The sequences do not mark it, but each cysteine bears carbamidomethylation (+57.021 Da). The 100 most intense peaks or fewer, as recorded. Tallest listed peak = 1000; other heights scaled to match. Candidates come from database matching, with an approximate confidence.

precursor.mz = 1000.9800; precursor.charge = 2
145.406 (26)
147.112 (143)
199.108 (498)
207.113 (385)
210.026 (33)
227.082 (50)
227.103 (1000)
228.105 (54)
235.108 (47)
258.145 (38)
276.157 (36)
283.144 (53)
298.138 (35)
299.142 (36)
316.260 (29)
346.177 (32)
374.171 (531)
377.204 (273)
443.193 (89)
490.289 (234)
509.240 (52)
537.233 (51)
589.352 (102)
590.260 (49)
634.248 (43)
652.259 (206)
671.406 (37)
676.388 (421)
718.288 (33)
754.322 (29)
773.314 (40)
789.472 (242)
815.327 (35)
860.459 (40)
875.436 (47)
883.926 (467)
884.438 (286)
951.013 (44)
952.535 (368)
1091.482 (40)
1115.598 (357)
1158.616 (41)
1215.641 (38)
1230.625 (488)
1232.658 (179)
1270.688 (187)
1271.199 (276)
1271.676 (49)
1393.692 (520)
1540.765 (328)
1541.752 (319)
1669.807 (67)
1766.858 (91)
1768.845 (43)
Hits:
1) SFPEFYDYYISVITEK - 99%
Modified residues: none
Molecular formula: C97H133N17O29
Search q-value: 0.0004
Neutral mass: 1999.945 Da
Fragment assignments: 147.112: y1; 276.157: y2; 377.204: y3; 490.289: y4; 589.352: y5; 676.388: y6; 789.472: y7; 952.535: y8; 1115.598: y9; 1230.625: y10; 1393.692: y11; 1540.765: y12; 1669.807: y13; 1766.858: y14; 883.926: y14²⁺; 235.108: b2; 258.145: y2-H2O; 443.193: b4-H2O; 590.260: b5-H2O; 207.113: a2; 199.108: int PE-CO; 227.103: int PE; 374.171: int FPE; 537.233: int PEFY; 652.259: int PEFYD; 815.327: int PEFYDY; 228.105: int PE M+1

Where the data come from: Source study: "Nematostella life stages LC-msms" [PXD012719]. The material is from Nematostella vectensis. The peptides result from digestion with trypsin. These spectra were measured on Q Exactive. Fragments with a clear isotope pattern were recalculated as singly charged ions.